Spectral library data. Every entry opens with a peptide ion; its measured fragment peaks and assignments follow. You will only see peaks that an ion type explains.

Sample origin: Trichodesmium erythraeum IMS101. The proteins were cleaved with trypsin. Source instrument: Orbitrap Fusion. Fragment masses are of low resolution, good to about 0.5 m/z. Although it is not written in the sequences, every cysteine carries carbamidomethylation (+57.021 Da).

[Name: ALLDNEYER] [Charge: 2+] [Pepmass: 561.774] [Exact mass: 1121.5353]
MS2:
    136.08 ... 181 imm Y
    157.10 ... 662 a2 or y1-H2O
    175.12 ... 204 y1
    185.17 ... 218 b2
    450.18 ... 82 y3-NH3
    467.23 ... 176 y3
    596.21 ... 153 y4
    638.27 ... 75 b6-H2O
    710.26 ... 676 y5
    711.33 ... 181 y5 13C
    808.32 ... 157 y6-NH3
    825.29 ... 931 y6
    826.24 ... 336 y6 13C
    921.38 ... 83 y7-NH3
    938.38 ... 1000 y7
    939.37 ... 371 y7 13C
Confidence: almost certain

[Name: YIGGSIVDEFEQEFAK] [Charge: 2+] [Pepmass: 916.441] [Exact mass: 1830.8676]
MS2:
    147.07 ... 117 y1
    218.16 ... 113 y2
    249.10 ... 1000 a2
    277.12 ... 220 b2
    365.17 ... 206 y3
    460.18 ... 153 b5-H2O
    476.22 ... 145 y4-H2O
    478.20 ... 118 b5
    494.22 ... 160 y4
    604.35 ... 108 y5-H2O
    605.26 ... 137 y5-NH3
    622.29 ... 203 y5
    751.28 ... 257 y6
    752.28 ... 116 y6 13C
    778.34 ... 134 y14++
    898.38 ... 187 y7
    1027.37 ... 164 y8
    1142.42 ... 467 y9
    1143.44 ... 319 y9 13C
    1241.51 ... 479 y10
    1242.51 ... 260 y10 13C
    1555.65 ... 237 y14
    1556.61 ... 153 y14 13C
Confidence: almost certain